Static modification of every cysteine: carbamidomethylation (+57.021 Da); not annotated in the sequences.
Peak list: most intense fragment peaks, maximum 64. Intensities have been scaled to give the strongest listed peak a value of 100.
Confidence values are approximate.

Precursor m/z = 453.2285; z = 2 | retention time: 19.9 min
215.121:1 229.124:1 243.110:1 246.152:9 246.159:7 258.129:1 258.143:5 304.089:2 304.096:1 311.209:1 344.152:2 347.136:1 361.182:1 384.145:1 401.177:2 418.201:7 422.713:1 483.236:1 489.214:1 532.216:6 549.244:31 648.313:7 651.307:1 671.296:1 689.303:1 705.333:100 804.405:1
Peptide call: TVGVMGDAR
Match probability: 99%
Mods: none
Error: -1.3 ppm
Matched intensity: 86%
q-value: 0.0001
Taxon: Caulobacter vibrioides
Stretches of unproven order: A8-R9
Matched peaks:
215.121 1 none
229.124 1 none
243.110 1 none
246.152 9 none
246.159 7 y2
258.129 1 none
258.143 5 b3
304.089 2 none
304.096 1 internal MGD
311.209 1 none
344.152 2 y3-NH3
347.136 1 none
361.182 1 y3
384.145 1 none
401.177 2 y4-NH3
418.201 7 y4
422.713 1 none
483.236 1 none
489.214 1 none
532.216 6 y5-NH3
549.244 31 y5
648.313 7 y6
651.307 1 none
671.296 1 none
689.303 1 none
705.333 100 y7
804.405 1 y8

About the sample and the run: Sample origin: Caulobacter vibrioides NA1000. The sample: strain: NA1000; medium: PYE. The digest was prepared with trypsin. Mass spectrometer: timsTOF Pro.